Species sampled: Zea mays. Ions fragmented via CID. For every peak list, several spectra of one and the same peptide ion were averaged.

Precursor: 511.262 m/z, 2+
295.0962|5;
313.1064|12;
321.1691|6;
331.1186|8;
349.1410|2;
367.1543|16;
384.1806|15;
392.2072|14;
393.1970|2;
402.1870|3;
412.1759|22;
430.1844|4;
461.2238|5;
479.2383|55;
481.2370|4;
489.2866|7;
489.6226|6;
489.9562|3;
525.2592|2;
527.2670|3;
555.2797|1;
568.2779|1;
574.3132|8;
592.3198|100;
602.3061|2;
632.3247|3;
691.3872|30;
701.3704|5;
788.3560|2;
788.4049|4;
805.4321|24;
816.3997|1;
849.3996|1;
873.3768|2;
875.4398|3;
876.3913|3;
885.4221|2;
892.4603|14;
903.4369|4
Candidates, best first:
  ESNVLSASSK	99%
Mods: none
Calculated mass: 1020.5088 Da
Fragment matches: 321.1691 is y3, 392.2072 is y4, 479.2383 is y5, 592.3198 is y6, 691.3872 is y7, 805.4321 is y8, 892.4603 is y9, 331.1186 is b3, 430.1844 is b4, 788.3560 is b8, 461.2238 is y5-H2O, 574.3132 is y6-H2O, 788.4049 is y8-NH3, 875.4398 is y9-NH3, 313.1064 is b3-H2O, 412.1759 is b4-H2O, 525.2592 is b5-H2O, 402.1870 is a4